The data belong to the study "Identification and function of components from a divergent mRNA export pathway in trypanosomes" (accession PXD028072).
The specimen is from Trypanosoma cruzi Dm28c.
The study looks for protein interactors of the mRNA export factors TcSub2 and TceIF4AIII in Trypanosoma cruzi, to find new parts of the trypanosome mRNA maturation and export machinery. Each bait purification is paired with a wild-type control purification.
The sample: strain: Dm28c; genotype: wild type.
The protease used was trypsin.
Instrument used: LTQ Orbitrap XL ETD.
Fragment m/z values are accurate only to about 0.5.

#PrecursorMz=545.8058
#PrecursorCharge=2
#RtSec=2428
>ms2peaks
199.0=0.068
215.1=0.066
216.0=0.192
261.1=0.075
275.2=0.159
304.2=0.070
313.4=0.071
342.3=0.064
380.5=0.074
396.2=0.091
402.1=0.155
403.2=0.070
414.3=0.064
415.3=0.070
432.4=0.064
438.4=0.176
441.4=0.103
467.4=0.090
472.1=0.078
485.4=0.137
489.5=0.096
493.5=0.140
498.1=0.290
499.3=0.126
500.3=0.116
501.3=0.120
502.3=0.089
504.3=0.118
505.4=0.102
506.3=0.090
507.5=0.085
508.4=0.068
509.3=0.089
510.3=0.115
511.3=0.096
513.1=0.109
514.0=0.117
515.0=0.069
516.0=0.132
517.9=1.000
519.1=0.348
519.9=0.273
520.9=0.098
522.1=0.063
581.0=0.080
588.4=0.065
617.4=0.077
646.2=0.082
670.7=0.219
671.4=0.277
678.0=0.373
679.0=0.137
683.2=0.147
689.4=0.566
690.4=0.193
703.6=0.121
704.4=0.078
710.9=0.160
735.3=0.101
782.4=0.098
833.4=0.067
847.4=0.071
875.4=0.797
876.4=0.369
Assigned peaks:
275.2 → y2 +KK
485.4 → y4 +PL
689.4 → y6 +FG
875.4 → y7 +W
438.4 → y7 2+
216.0 → b2 +SQ
402.1 → b3 +W
199.0 → b2-NH3
690.4 → y6 13C
876.4 → y7 13C
Shortlist:
1) SQWFGPLKK | 99%
Mods: none; Chemical formula: C53H79N13O12; Monoisotopic mass: 1089.5971 Da; Error: -0.1 ppm; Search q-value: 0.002; Taxon: Trypanosoma cruzi; Order taken from the database: S1-Q2, F4-G5, P6-L7